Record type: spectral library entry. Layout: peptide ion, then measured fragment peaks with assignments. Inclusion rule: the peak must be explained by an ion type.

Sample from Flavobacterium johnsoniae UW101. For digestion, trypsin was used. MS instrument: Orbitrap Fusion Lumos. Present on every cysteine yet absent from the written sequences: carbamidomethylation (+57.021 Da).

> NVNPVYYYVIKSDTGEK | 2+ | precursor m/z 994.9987
186.123/100 (a2); 214.119/86 (b2); 311.171/52 (internal VNP);
360.192/42 (internal PVY); 434.223/72 (y4); 636.281/50 (y6);
764.373/69 (y7); 976.523/47 (y9); 1139.594/99 (y10);
1302.655/91 (y11); 1465.715/82 (y12); 1661.844/94 (y14)
Chance of being right: 99%

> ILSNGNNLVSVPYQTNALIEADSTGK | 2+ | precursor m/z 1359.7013
389.182/12 (internal PYQ); 392.214/10 (y4); 507.241/11 (y5);
578.277/17 (y6); 675.311/12 (internal PYQTNA); 689.311/7 (y7-18);
696.332/20 (b7-17); 707.321/33 (y7); 713.358/10 (b7);
795.401/8 (y15-18^2+); 809.418/8 (b8-17); 820.406/23 (y8);
826.443/9 (b8); 933.489/19 (y9); 994.530/12 (b10-18);
1004.526/14 (y10); 1118.569/11 (y11); 1219.618/15 (y12);
1347.675/8 (y13); 1589.783/8 (y15-18); 1590.773/15 (y15-17);
1607.791/100 (y15); 1706.855/8 (y16); 1793.893/15 (y17)
Chance of being right: 99%

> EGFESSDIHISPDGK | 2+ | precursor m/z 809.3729
147.113/13 (y1); 169.061/12 (b2-18); 187.071/34 (b2);
204.134/73 (y2); 251.151/12 (internal IH); 277.119/25 (internal FE);
316.130/14 (b3-18); 319.162/14 (y3); 334.140/19 (b3);
398.204/19 (y4-18); 416.215/67 (y4); 445.173/13 (b4-18);
503.246/100 (y5); 616.331/38 (y6); 753.389/52 (y7);
800.367/11 (parent-18^2+); 800.870/15 (parent-18^2+ isotope); 866.474/17 (y8);
974.424/11 (a9); 981.499/13 (y9); 984.407/22 (b9-18);
1002.416/17 (b9); 1068.534/27 (y10); 1155.565/49 (y11);
1184.526/14 (b11-18); 1202.527/10 (b11); 1266.592/12 (y12-18);
1284.605/16 (y12)
Chance of being right: 99%

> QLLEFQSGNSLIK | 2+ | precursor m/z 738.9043
129.102/100 (y1-18); 147.112/76 (y1); 214.155/76 (a2);
242.149/49 (b2); 338.207/36 (b3-17); 631.375/35 (y6);
718.409/49 (y7); 993.535/62 (y9); 1122.575/58 (y10);
1235.660/44 (y11)
Chance of being right: 99%

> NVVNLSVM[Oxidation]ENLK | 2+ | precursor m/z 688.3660
129.102/3 (y1-18); 147.113/4 (y1); 186.124/100 (a2);
200.139/3 (internal NL-28); 214.119/76 (b2); 228.134/4 (internal NL);
295.177/4 (b3-18); 313.187/20 (b3); 327.203/3 (internal VNL);
374.240/7 (y3); 391.129/3 (internal M[Oxidation]EN); 427.230/5 (b4);
503.283/8 (y4); 540.314/4 (b5); 586.320/9 (y5-64);
650.318/15 (y5); 685.387/7 (y6-64); 749.386/14 (y6);
772.420/23 (y7-64); 836.418/40 (y7); 885.503/12 (y8-64);
949.502/21 (y8); 999.546/32 (y9-64); 1046.521/7 (y9-17);
1063.545/40 (y9); 1098.614/29 (y10-64); 1145.585/4 (y10-17);
1162.611/32 (y10)
Chance of being right: 99%